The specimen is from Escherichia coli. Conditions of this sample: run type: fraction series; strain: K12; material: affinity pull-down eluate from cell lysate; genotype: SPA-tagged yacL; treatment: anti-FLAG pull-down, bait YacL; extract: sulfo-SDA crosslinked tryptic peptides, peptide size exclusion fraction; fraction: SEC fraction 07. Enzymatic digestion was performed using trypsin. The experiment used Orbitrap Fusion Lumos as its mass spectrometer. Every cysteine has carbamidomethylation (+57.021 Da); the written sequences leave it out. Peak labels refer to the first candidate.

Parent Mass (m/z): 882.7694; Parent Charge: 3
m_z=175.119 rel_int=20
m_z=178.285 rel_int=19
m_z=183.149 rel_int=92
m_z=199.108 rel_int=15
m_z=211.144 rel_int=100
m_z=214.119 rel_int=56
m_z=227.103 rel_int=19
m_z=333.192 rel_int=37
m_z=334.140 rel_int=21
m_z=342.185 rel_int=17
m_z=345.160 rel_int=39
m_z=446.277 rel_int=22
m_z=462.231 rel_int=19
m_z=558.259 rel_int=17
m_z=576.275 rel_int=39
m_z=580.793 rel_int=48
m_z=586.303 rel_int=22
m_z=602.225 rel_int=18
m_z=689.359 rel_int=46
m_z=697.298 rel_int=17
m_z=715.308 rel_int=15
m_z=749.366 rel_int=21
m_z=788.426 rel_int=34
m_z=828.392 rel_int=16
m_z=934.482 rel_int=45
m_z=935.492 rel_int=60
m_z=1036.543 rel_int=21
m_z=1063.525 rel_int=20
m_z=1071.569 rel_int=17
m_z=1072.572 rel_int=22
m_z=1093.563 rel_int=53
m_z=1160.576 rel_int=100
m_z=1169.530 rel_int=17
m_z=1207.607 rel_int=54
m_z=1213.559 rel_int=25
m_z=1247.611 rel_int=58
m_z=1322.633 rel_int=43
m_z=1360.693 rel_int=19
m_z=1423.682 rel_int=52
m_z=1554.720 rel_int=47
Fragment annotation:
- 1160.576: y10
- 1247.611: y11
- 214.119: b2
- 580.793: y10++
- 934.482: y8
- 345.160: b3
- 333.192: y2
- 446.277: y3
- 586.303: b5
- 749.366: b6
- 1063.525: y9
- 1360.693: y12
- 602.225: internal PEGCAS
- 1169.530: b10-H2O
Sequence: VNMLQYSTYSVISPEGCASILWK - confident
Elemental formula: C119H184N28O36S2 | Theoretical neutral mass: 2645.2869 Da | Intensity explained: 37% | Cleavages seen: 11 of 22 | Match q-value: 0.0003 | Protein: Acetyl-coenzyme A carboxylase carboxyl transferase subunit alpha (accA, P0ABD6) | Position in protein: 217-239 | Taxon: Escherichia coli